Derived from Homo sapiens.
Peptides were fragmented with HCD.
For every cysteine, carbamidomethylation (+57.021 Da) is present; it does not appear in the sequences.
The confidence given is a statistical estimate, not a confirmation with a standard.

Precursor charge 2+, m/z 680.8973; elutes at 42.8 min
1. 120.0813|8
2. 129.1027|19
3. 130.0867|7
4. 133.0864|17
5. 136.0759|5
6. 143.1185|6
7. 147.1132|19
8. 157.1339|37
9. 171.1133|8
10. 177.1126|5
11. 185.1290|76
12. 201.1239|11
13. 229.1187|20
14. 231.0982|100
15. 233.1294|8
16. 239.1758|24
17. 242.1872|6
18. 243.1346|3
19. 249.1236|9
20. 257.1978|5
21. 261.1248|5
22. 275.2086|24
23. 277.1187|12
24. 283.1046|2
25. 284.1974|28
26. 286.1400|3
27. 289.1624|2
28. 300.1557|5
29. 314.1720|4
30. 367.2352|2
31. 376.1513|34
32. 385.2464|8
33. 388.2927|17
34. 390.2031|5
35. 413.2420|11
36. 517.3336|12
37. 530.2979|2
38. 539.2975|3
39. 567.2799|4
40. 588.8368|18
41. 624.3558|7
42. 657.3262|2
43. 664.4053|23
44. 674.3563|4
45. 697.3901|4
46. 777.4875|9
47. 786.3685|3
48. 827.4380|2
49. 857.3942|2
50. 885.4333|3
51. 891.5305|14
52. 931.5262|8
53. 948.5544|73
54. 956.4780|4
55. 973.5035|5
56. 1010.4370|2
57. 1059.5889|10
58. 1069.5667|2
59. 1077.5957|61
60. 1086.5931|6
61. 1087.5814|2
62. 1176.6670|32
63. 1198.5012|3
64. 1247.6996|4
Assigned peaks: y1 +K 147.1132, y2 +K 275.2086, y3 +I 388.2927, y4 +E 517.3336, y5 +F 664.4053, y6 +L 777.4875, y7 +N 891.5305, y8 +G 948.5544, y9 +E 1077.5957, y9^2 539.2975, y10 +V 1176.6670, y10^2 588.8368, y11 +A 1247.6996, y11^2 624.3558, b2 +LA 185.1290, b3 +V 284.1974, b4 +E 413.2420, b7 +GNL 697.3901, b9 +FE 973.5035, b10 +I 1086.5931, y1-H2O 129.1027, y1-NH3 130.0867, y2-H2O 257.1978, y8-NH3 931.5262, y9-H2O 1059.5889, y9-H2O^2 530.2979, b6-NH3 567.2799, b8-NH3 827.4380, b9-NH3 956.4780, b10-NH3 1069.5667, a2 157.1339, a4 385.2464, internal-AV-CO 143.1185, internal-AV 171.1133, internal-VE-CO 201.1239, internal-VE 229.1187, internal-IK 242.1872, internal-EI 243.1346, internal-FE-CO 249.1236, internal-FE 277.1187, internal-VEG 286.1400, internal-AVE 300.1557, internal-LFE 390.2031, F immonium 120.0813
Peptide candidates:
#1 LAVEGNLFEIKK | secure, 99%
PTMs: none
Monoisotopic mass: 1359.7762 Da
Protein match: Leucine-rich repeat-containing protein 57 (LRRC57, Q8N9N7)
Organism: Homo sapiens
Neutral mass: 1359.780 Da